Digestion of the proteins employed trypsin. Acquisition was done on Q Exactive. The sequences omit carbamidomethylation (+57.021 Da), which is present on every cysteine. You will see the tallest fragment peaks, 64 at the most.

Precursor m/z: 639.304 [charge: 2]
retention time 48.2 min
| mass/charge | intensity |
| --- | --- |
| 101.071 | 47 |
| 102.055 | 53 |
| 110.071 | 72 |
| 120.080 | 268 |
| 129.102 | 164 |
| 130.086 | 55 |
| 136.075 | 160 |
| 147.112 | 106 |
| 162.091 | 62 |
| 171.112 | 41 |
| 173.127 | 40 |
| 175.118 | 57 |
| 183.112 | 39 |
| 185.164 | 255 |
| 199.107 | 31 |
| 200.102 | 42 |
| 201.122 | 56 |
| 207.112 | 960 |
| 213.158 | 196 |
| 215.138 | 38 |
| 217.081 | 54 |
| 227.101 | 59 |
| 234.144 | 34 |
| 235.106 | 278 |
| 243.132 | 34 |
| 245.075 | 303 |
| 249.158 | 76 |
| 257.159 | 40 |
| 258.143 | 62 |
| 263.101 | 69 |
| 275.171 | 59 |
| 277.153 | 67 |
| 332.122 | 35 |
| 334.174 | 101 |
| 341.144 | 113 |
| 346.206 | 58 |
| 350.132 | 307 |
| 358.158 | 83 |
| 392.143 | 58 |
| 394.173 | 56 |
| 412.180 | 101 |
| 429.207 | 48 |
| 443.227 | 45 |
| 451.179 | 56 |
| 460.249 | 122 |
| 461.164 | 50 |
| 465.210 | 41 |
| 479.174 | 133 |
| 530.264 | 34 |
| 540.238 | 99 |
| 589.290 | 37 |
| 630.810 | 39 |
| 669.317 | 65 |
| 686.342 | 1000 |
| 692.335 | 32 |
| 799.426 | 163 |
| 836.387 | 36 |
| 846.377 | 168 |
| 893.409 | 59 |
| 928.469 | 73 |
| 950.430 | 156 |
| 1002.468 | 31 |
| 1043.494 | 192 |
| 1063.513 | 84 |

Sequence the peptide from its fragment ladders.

Since the precursor at m/z 639.304 has charge 2+, its neutral mass is 1276.593 Da.

y series, reading in from the C-terminus, initial value water plus a proton (19.018):
y1 147.112: +128.094 = K
y2 275.171: +128.059 = Q
y3 346.206: +71.035 = A
y4 460.249: +114.043 = N
y5 589.290: +129.041 = E
y6 686.342: +97.052 = P
y7 799.426: +113.084 = L/I
y8 928.469: +129.043 = E
y9 1043.494: +115.025 = D
Final y -> MH+: 234.11 = possibly A + Y, or F + S, or H + P

b series, reading in from the N-terminus, initial value a proton (1.007):
b2 235.106: +234.099 = possibly A + Y, or F + S, or H + P
b3 350.132: +115.026 = D
b4 479.174: +129.042 = E

These singly charged ions give only part of the sequence: (234.099 Da)DELPENAQK. Each L may be isoleucine.

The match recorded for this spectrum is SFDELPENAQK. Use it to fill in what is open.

- SF: calculated 234.100, observed 234.099
The peptide's calculated mass is 1276.594 Da.

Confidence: very strong
Fragment assignments: 147.112 y1+; 275.171 y2+; 346.206 y3+; 460.249 y4+; 589.290 y5+; 686.342 y6+; 799.426 y7+; 928.469 y8+; 1043.494 y9+; 235.106 b2+; 350.132 b3+; 479.174 b4+; 129.102 y1-H2O+; 130.086 y1-NH3+; 257.159 y2-H2O+; 258.143 y2-NH3+; 443.227 y4-NH3+; 669.317 y6-NH3+; 332.122 b3-H2O+; 461.164 b4-H2O+; 207.112 a2+; 451.179 a4+; 199.107 int. PE-CO; 200.102 int. AQ; 215.138 int. EL-CO; 217.081 int. DE-CO; 227.101 int. PE; 243.132 int. EL; 245.075 int. DE; 263.101 int. FD; 341.144 int. PEN; 358.158 int. DEL; 392.143 int. FDE; 412.180 int. PENA; 540.238 int. PENAQ; 101.071 Imm-Q; 102.055 Imm-E; 120.080 Imm-F